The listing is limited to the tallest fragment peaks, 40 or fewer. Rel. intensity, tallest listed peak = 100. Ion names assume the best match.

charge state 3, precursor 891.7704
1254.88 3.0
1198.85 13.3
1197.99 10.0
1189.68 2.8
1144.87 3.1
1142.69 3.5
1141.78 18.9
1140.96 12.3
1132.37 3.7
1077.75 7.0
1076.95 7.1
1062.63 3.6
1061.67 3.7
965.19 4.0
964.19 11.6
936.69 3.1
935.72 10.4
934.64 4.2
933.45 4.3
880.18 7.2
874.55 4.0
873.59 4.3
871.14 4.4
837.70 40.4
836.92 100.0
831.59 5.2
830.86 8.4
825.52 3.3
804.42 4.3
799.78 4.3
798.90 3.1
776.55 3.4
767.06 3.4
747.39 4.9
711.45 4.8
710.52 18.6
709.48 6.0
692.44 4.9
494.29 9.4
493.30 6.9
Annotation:
- y7, 747.39
- y16^2+, 767.06
- y8, 804.42
- b17^2+, 871.14
- y9, 933.45
- b18^2+, 935.72
- b19^2+, 964.19
- y10, 1061.67
- b21^2+, 1076.95
- b23^2+, 1140.96
- y11, 1189.68
- b24^2+, 1197.99
- b25^2+, 1254.88
Shortlist:
1. NQN[Deamidated]LLTQQSIGAAGSQKEGPEGANLF | 30%
2. N[Deamidated]QNLLTQQSIGAAGSQKEGPEGANLF | 30%
3. NQ[Deamidated]NLLTQQSIGAAGSQKEGPEGANLF | 5%
4. NQNLLTQQ[Deamidated]SIGAAGSQKEGPEGANLF | 5%
Localization is not certain.

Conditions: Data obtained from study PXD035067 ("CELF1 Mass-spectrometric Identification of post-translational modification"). The sample analysed here came from Homo sapiens. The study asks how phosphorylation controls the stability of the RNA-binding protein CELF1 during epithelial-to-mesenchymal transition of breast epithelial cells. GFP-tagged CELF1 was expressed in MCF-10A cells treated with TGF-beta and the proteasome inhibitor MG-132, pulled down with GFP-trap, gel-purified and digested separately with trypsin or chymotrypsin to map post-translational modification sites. Recorded for this sample: strain: MCF-10A; material: cells, GFP-CELF1 immunoprecipitate gel band; genotype: overexpression of GFP-tagged wild-type CELF1; extract: chymotrypsin digest. Enzyme used for proteolysis: chymotrypsin. Fragmentation: CID; instrument: Orbitrap Fusion Lumos. Fragment m/z values are accurate only to about 0.5.